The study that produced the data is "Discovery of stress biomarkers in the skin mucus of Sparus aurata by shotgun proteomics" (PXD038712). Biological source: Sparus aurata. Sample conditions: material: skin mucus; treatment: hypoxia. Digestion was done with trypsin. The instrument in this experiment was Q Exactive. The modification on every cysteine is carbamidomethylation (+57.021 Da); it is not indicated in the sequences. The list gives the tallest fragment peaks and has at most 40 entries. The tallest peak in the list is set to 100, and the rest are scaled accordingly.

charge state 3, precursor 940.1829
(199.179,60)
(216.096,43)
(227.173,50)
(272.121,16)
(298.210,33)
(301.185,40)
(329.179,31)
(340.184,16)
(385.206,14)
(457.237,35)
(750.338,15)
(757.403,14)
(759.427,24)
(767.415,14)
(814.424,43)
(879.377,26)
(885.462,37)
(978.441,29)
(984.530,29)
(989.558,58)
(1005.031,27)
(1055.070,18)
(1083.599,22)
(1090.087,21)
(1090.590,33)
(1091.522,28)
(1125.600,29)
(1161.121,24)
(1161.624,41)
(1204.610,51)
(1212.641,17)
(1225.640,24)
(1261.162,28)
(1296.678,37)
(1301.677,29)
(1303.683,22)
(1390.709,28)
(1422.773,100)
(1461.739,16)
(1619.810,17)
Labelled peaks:
- y9, 989.558
- y14^2, 759.427
- y18^2, 1005.031
- y20^2 +AV, 1090.087
- y21^2 +A, 1125.600
- y22^2 +A, 1161.121
- y23^2 +E, 1225.640
- y24^2 +A, 1261.162
- y25^2 +A, 1296.678
- b2 +LL, 227.173
- b3 +A, 298.210
- b13, 1301.677
- b21-H2O^2, 1055.070
- a2, 199.179
- AAE internal, 272.121
- LAAE internal, 385.206
- y20^2+i, 1090.590
- y22^2+i, 1161.624
Peptide: LLAAEAAAVGYRDPTTTKPLSVFEAVK (prob. 0.90)
PTMs: none | Calculated monoisotopic mass: 2817.5276 Da | Error: -0.3 ppm | Backbone bonds with an ion: 9 of 26 | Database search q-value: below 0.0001 | Protein match: Desmoplakin b (LOC115591463, A0A671W225) | Protein positions: 2305-2331 | Stretches of unproven order: A8-V9, G10-D13, P14-K18, P19-K27